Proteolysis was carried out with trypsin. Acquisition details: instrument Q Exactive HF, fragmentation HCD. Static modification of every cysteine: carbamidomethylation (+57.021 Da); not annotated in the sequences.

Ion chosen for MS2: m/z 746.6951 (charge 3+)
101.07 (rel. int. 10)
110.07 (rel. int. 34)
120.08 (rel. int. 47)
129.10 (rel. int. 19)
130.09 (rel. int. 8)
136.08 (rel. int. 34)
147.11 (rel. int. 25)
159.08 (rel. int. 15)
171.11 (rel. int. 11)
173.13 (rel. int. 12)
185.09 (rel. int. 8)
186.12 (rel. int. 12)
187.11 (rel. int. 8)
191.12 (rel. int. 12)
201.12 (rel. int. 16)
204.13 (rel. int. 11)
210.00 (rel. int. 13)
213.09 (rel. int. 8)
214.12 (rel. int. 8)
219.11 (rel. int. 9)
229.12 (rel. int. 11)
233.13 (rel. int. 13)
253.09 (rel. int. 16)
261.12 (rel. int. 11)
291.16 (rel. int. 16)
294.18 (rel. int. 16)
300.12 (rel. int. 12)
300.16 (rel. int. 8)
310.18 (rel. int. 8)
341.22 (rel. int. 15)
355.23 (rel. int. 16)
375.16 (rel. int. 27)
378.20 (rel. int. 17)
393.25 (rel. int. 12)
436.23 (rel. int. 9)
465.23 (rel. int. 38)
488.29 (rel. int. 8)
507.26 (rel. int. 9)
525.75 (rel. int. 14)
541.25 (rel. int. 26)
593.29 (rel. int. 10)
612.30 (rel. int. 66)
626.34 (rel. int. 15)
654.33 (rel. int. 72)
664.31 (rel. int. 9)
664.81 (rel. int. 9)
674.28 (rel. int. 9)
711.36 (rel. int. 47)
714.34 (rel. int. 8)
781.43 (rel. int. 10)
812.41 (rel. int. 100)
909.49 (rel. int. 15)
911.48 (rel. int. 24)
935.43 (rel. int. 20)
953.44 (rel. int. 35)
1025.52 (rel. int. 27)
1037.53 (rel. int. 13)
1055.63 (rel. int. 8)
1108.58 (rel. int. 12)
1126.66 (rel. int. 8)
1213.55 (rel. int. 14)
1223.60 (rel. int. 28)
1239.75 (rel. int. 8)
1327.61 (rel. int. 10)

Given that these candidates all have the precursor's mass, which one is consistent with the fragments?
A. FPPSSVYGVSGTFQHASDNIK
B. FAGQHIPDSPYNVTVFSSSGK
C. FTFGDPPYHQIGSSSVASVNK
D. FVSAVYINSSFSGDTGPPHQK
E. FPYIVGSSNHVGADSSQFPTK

B (FAGQHIPDSPYNVTVFSSSGK). The b and y ions that match come to 1 for A, 18 for B, 1 for C, 1 for D and 1 for E.

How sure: very high
Assigned peaks:
y1 147.11
y2 204.13
y3 291.16
y4 378.20
y5 465.23
y6 612.30
y7 711.36
y8 812.41
y9 911.48
y10 1025.52
b2 219.11
b5 541.25
b6 654.33
b9 953.44
b10²⁺ 525.75
b11 1213.55
b12 1327.61
b12²⁺ 664.31
y1-H2O 129.10
y1-NH3 130.09
y2-H2O 186.12
y2-NH3 187.11
b9-H2O 935.43
a2 191.12
a6 626.34
internal VT-CO 173.13
internal SP 185.09
internal VT 201.12
internal PD 213.09
internal NV 214.12
internal PY-CO 233.13
internal PY 261.12
internal PDS 300.12
internal PYN 375.16
internal GQHI 436.23
internal PDSPYN 674.28
Q immonium 101.07
H immonium 110.07
F immonium 120.08
Y immonium 136.08
b12²⁺+i 664.81